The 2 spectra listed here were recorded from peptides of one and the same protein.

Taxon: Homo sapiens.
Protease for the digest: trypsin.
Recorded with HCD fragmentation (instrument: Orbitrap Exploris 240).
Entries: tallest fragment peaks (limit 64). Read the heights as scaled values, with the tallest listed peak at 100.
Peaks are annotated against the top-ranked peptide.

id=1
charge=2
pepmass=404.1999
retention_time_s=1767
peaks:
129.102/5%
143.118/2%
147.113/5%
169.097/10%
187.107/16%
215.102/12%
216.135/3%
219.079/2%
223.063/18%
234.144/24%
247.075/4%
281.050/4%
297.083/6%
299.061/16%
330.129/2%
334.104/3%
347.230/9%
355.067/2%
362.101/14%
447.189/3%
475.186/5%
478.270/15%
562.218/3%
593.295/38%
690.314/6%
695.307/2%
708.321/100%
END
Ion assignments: y1 at 147.113; y2 at 234.144; y3 at 347.230; y4 at 478.270; y5 at 593.295; y6 at 708.321; b2 at 215.102; b3 at 330.129; y1-H2O at 129.102; y2-H2O at 216.135; y6-H2O at 690.314; a2 at 187.107; int(DM-CO) at 219.079; int(DM) at 247.075; int(DDM) at 362.101; int(DMLS) at 447.189; int(DDML) at 475.186
Possible identities:
  VDDMLSK	0.99

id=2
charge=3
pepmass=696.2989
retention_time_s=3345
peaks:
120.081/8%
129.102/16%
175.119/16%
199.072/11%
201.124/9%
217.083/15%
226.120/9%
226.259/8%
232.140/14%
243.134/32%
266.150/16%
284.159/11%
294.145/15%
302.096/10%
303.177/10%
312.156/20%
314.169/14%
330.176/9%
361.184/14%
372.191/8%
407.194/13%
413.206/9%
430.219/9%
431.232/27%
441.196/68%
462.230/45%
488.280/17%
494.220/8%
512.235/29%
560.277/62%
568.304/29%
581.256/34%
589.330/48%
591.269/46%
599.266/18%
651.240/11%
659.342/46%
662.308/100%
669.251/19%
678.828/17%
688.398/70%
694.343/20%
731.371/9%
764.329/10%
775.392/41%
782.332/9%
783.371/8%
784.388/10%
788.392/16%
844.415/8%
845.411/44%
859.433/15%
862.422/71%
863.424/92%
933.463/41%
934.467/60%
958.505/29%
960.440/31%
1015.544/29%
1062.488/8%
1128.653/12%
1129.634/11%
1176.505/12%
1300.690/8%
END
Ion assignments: y1 at 175.119; y2 at 303.177; y3 at 431.232; y4 at 560.277; y5 at 659.342; y5 2+ at 330.176; y6 at 788.392; y7 at 845.411; y8 at 960.440; y10 at 1176.505; y13 2+ at 783.371; b6 at 669.251; b7 at 782.332; b6-H2O at 651.240; b7-H2O at 764.329; int(EDG) at 302.096; Imm-F at 120.081
Possible identities:
  ASM(ox)SEFLESEDGEVEQQR	0.99
Further peaks fit a co-eluting peptide: QSLEASLAETEGR, charge 2, m/z 695.84; its peaks: y2 at 232.140; y3 at 361.184; y4 at 462.230; y5 at 591.269; y6 at 662.308; y7 at 775.392; y8 at 862.422; y9 at 933.463

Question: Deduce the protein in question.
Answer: Polycomb protein SUZ12 (SUZ12, Q15022).

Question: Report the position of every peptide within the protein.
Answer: VDDMLSK (134-140), ASMSEFLESEDGEVEQQR (538-555).

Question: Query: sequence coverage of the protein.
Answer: Covered residues: 25/739 (3%).